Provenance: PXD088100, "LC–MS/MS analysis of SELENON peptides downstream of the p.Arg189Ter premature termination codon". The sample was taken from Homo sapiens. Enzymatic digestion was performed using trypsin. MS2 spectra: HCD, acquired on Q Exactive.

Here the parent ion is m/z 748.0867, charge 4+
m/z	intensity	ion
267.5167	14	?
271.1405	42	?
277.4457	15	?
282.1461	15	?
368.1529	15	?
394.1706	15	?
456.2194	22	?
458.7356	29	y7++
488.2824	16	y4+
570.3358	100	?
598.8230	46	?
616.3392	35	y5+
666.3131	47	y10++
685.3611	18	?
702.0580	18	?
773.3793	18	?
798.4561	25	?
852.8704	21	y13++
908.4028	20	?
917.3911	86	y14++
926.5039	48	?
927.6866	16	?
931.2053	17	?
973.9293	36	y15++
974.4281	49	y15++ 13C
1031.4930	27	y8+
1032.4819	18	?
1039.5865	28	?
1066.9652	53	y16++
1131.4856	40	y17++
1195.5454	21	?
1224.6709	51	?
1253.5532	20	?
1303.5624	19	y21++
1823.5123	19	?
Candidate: ANPTTGSVEWLEEDEHYDYHQEIAR, 90%
Chemical formula: C130H185N35O47
Monoisotopic mass: 2988.3162 Da
Matched intensity: 43%
Backbone bonds with an ion: 11 of 24
Organism: Homo sapiens